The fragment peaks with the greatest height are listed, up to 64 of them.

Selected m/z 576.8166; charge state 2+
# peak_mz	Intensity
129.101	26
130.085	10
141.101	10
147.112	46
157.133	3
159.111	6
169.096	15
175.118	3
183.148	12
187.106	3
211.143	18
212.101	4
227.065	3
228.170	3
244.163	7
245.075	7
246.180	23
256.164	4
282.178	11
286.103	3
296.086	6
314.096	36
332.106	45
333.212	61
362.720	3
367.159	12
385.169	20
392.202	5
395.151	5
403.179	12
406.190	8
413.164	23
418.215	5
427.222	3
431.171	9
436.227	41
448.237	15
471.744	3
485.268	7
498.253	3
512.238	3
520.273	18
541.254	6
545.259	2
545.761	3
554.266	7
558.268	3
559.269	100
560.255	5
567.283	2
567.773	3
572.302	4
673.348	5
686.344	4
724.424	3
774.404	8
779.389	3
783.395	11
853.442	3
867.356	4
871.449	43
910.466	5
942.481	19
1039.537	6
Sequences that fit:
1. LPAPTTSPGSPK, probability 99%
PTMs: none
Explained intensity: 36%
Backbone bonds with an ion: 9 of 11
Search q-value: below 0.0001
Protein: Embryonic mRna (mRNA) Anterior (era-1, O45146)
Residues: 353-364
Order not fixed by the main ion series: P8-S10
Ions assigned:
y1-H2O: 129.10
y1-NH3: 130.09
y1: 147.11
a2: 183.15
b2: 211.14
y2: 244.16
b3: 282.18
y9-H2O++: 427.22
y9++: 436.23
y10++: 471.74
y5: 485.27
y11++: 520.27
y6: 572.30
y7: 673.35
y8: 774.40
y9-H2O: 853.44
y9: 871.45
y10: 942.48
y11: 1039.54

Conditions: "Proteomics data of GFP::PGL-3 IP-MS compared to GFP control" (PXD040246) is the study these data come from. Sampled organism(s): Caenorhabditis elegans. For digestion, trypsin was used. Instrument: Orbitrap Exploris 480; fragmentation: HCD.